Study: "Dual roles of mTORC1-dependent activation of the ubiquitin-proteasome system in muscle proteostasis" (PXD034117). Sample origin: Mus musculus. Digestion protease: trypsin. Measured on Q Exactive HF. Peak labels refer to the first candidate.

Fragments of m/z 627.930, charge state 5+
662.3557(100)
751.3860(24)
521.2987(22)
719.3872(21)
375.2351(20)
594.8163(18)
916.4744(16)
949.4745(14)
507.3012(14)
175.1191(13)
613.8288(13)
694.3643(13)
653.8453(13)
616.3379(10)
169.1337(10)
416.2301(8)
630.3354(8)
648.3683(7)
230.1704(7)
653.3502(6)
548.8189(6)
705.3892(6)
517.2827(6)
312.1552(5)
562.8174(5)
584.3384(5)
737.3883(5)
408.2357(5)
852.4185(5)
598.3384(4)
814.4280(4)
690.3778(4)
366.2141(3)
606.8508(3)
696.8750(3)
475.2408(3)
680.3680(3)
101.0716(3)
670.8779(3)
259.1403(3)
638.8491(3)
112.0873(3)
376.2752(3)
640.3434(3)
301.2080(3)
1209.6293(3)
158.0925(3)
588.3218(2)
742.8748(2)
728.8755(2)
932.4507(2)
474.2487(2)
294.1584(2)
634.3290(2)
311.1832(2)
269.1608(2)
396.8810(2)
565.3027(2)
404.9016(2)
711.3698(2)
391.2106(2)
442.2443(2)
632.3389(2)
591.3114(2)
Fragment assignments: 175.12 is y1, 375.24 is y3, 591.31 is y5, 690.38 is y6, 916.47 is y8, 565.30 is y10++, 613.83 is y11++, 662.36 is y12++, 301.21 is b1, 517.28 is b3, 588.32 is b4, 416.23 is b6++, 521.30 is b8++, 594.82 is b9++, 630.34 is b10++, 694.36 is b11++, 751.39 is b12++, 158.09 is y1-NH3, 259.14 is y2-NH3, 1209.63 is y11-NH3, 653.35 is y12-H2O++, 653.85 is y12-NH3++, 814.43 is b6-NH3, 742.87 is b12-NH3++, 311.18 is internal PGR, 312.16 is internal PVD, 408.24 is internal PPGR, 634.33 is internal PPGRPE, 101.07 is imm Q, 112.09 is imm R-NH3, 230.17 is whole tag
Leading candidate: [TMT6plex]-ASEASRPIM[Oxidation]AQNPVDPPGRPEVTDVTR (0.99)
PTMs: a TMT 6/10/11-plex tag on the N-terminus and oxidation on M9
Molecular formula: C129[13C]4H220N39[15N]O45S
Cleavages seen: 17 of 26
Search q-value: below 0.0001
Observed mass: 3134.614 Da
Order not fixed by the main ion series: S2-E3, S5-R6, P7-I8, P13-D15, G18-R19, P20-E21, T23-D24, V25-T26